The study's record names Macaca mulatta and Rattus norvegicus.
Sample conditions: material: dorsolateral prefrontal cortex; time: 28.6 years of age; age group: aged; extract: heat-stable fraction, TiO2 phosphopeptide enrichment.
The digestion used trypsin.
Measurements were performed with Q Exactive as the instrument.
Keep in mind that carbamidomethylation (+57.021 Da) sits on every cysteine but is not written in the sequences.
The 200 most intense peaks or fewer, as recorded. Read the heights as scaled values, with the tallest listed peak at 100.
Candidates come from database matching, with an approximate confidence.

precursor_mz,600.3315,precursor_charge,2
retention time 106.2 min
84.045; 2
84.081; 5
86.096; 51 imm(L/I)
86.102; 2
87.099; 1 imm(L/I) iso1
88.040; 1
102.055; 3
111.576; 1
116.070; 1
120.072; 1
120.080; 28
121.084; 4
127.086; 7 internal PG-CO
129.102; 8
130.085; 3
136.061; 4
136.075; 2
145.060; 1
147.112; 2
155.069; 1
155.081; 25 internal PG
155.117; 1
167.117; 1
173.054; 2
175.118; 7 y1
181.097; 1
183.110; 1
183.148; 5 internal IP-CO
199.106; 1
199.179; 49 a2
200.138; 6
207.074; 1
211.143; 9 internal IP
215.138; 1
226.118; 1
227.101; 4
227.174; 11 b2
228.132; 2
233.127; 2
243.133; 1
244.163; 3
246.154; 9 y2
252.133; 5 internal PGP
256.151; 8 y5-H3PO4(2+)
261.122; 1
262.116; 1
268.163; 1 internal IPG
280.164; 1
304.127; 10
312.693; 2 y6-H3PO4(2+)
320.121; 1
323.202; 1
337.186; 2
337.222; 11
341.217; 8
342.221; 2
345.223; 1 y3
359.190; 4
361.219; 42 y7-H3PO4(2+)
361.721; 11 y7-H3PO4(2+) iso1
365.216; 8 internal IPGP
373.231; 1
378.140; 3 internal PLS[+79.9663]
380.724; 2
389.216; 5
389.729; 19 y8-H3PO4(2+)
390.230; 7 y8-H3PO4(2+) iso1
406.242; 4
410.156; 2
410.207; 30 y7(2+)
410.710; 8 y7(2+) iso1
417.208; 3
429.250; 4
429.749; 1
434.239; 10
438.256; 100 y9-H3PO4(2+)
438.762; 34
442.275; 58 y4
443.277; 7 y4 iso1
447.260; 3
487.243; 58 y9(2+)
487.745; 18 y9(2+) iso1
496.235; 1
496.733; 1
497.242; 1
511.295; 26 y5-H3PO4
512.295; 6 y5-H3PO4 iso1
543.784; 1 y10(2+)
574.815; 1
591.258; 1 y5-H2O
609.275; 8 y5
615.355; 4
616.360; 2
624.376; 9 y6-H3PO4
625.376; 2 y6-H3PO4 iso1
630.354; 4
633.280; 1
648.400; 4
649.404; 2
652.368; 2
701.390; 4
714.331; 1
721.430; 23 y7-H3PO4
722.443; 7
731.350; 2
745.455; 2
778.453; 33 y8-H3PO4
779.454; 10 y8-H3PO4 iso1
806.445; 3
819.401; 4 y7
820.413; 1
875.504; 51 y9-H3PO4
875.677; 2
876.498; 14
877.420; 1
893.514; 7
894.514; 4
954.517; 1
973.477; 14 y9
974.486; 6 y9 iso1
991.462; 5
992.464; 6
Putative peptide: LIPGPLS[+79.9663]PVAR
Confidence in the match: very high
Modified residues: phosphorylation on S7
Precursor mass error: +0.8 ppm
Explained intensity: 72%
Cleavages seen: 8 of 10
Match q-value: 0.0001
Neutral mass: 1198.648 Da
Apparently also in the isolation window: DGFNIEEPYEDKPDK, charge 3, m/z 599.27; its peaks: y1 147.112, b2 173.054, b3 320.121, y3 359.190, y6 731.350, y8 991.462